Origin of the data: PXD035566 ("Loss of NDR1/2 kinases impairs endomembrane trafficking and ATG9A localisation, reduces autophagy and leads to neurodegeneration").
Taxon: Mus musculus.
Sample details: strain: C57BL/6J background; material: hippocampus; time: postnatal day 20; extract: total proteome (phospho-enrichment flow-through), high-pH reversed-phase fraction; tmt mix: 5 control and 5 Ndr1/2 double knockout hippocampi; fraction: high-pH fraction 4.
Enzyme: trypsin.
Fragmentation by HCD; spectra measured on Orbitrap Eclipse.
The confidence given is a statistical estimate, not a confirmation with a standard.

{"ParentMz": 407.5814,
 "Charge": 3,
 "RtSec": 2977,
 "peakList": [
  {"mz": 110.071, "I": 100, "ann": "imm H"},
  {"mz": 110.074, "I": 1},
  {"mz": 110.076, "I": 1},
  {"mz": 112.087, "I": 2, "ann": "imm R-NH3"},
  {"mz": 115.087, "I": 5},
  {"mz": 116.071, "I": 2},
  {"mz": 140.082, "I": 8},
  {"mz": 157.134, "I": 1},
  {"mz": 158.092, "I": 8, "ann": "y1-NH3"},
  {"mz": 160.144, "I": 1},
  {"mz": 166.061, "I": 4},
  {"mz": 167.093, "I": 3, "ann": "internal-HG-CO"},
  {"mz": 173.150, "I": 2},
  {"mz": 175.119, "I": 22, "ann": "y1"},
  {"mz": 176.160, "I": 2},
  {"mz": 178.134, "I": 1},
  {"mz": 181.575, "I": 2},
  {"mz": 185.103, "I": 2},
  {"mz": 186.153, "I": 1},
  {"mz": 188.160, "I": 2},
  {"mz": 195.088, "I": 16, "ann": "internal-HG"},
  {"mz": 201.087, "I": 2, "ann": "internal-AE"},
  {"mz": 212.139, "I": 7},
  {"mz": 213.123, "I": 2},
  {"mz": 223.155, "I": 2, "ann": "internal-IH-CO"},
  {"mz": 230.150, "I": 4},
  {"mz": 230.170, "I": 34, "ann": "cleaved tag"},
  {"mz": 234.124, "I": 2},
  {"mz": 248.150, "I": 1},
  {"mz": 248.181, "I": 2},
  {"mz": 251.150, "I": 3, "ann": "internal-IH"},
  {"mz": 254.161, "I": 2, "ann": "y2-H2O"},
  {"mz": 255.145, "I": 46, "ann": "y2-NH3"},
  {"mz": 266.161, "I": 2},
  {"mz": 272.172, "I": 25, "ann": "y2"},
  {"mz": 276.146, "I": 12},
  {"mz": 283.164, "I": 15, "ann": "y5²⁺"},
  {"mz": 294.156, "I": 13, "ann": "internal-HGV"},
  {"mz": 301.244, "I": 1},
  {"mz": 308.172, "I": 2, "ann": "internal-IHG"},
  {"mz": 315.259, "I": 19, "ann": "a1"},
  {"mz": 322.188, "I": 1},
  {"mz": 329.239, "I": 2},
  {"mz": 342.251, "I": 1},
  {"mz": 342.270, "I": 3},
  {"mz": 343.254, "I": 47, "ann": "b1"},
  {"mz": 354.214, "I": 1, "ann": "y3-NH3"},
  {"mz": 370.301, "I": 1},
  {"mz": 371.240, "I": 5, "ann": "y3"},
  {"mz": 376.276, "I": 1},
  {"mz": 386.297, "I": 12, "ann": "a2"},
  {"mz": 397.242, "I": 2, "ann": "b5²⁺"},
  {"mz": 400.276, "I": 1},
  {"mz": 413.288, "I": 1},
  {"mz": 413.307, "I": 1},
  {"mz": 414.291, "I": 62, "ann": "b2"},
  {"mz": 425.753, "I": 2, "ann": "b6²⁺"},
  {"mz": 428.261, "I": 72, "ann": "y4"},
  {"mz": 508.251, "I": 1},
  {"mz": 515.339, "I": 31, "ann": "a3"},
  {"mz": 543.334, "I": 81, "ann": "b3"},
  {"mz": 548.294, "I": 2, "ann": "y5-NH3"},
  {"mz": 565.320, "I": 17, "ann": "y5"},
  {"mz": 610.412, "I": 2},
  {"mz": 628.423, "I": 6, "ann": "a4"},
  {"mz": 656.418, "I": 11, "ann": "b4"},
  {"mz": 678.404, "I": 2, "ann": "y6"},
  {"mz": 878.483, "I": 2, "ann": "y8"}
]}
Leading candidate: (+229.16)-LAEIHGVPR
Reliability: almost certain, 99%
Molecular formula: C52[13C]4H94N15[15N]O14
Precursor mass error: -1.3 ppm
Explained intensity: 89%
Bonds covered: 8 of 8
From protein: Dihydropyrimidinase-related protein 4 (Dpysl4, O35098)
Protein's organism: Mus musculus